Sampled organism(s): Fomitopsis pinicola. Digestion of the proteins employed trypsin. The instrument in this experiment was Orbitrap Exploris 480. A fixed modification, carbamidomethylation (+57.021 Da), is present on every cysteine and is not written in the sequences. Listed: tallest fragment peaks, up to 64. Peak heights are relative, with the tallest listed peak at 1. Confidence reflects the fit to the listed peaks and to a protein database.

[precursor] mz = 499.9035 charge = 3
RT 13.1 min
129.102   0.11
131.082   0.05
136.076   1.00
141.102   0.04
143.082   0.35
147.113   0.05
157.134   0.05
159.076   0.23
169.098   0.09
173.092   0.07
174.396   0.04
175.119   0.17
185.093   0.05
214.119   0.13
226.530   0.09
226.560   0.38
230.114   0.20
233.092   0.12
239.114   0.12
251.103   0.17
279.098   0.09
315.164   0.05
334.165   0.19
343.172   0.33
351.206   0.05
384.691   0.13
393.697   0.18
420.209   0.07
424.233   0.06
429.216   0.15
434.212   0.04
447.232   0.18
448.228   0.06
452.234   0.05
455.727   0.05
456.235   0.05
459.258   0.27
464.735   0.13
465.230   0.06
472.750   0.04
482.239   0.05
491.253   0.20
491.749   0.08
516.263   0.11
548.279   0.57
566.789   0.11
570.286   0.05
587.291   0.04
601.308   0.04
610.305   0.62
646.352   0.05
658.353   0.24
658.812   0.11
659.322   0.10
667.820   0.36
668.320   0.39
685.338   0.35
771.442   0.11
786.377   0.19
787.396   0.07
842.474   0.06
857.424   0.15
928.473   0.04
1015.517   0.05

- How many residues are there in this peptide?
  Number of residues: 13.

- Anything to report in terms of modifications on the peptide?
  Modifications to report: none.

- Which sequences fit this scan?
  YDSTSGGEREIQR
Chance of being right: 0.99

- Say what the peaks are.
  175.119 = y1, 351.206 = y5(2+), 472.750 = y8(2+), 516.263 = y9(2+), 566.789 = y10(2+), 610.305 = y11(2+), 667.820 = y12(2+), 279.098 = b2, 658.812 = y12-H2O(2+), 251.103 = a2, 343.172 = int. GER, 136.076 = imm Y, 668.320 = y12(2+)+i

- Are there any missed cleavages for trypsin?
  The number of missed sites is 1: after R9.